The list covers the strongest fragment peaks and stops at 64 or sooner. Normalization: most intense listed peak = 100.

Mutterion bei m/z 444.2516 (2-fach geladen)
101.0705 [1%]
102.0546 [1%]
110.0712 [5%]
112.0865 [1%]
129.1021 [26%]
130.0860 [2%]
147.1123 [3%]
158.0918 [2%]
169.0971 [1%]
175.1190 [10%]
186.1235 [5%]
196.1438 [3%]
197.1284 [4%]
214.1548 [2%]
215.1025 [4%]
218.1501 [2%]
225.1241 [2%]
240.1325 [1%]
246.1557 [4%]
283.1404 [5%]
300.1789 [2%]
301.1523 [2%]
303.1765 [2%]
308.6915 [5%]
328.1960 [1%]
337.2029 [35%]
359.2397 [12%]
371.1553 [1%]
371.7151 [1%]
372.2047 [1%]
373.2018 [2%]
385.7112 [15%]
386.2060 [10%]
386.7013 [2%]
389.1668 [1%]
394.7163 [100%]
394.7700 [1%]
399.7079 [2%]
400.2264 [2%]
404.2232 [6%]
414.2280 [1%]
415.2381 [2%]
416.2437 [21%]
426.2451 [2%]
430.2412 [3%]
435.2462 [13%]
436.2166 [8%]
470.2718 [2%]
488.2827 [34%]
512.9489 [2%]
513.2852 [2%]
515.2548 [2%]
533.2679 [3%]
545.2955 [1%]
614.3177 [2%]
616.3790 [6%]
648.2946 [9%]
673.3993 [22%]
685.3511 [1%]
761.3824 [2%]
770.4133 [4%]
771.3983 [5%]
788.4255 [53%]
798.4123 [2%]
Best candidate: KAEAEAIR (90%)
Formula: C37H66N12O13
Calculated monoisotopic mass: 886.4872 Da
Mass error: +1.6 ppm
Matched intensity: 16%
Bond coverage: 3 of 7
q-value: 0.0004
From protein: Flotillin (CXU22_02995, A0A2N8HEU5)
Taxon: Akkermansia muciniphila
What each peak is:
  102.0546 immonium E
  112.0865 immonium R-NH3
  158.0918 y1-NH3
  175.1190 y1
  359.2397 y3
  400.2264 b4
  435.2462 prec-H2O²⁺
  470.2718 y4-H2O
  488.2827 y4
Apparently also in the isolation window: QLDETGAR (2+, m/z 445.22): y2 246.1557, y3 303.1765, y4 404.2232, y5 533.2679, y6 648.2946, y7 761.3824

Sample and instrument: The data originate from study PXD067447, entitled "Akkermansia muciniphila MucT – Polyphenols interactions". The sample comes from Akkermansia muciniphila ATCC BAA-835. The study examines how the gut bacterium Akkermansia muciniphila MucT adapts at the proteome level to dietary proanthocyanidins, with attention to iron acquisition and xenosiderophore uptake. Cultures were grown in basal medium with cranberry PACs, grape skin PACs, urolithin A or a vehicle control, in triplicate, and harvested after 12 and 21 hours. Experimental condition: strain: MucT (ATCC BAA-835); material: cells; medium: basal medium; treatment: vehicle control; time: 21 h. Cleaved with trypsin. The mass spectrometer used was Orbitrap Exploris 480, with HCD as the fragmentation method.